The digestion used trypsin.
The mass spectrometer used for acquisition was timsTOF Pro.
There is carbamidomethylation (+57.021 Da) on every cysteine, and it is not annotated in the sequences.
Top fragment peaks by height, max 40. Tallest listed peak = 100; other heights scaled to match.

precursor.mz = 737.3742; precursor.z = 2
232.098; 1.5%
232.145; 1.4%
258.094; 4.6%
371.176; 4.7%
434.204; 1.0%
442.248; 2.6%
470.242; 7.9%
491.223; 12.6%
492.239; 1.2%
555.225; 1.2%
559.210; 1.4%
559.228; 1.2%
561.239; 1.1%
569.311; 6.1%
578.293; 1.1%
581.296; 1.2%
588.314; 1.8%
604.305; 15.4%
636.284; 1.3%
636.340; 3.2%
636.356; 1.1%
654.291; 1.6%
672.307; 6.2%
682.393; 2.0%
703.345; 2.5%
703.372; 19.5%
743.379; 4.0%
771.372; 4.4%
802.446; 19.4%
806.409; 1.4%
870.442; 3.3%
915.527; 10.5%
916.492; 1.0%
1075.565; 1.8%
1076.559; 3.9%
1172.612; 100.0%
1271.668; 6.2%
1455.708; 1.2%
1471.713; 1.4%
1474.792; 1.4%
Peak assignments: y4 at 434.204 | y5 at 491.223 | y6 at 604.305 | y7 at 703.372 | y8 at 802.446 | y9 at 915.527 | y10 at 1075.565 | y11 at 1172.612 | y12 at 1271.668 | y12^2 at 636.340 | b5 at 559.210 | b6 at 672.307 | b7 at 771.372 | b8 at 870.442 | y11-NH3^2 at 578.293 | b6-H2O at 654.291 | a7 at 743.379 | internal PCL at 371.176 | internal VPCL at 470.242 | internal PCLVV at 569.311 | internal PCLVVI at 682.393
Candidate: SDVPCLVVIGSDGR
Certainty: 99%
Theoretical neutral mass: 1472.7293 Da
Precursor mass error: +3.1 ppm
Intensity explained: 88%
Bond coverage: 9 of 13
Stretches of unproven order: S1-D2, S11-R14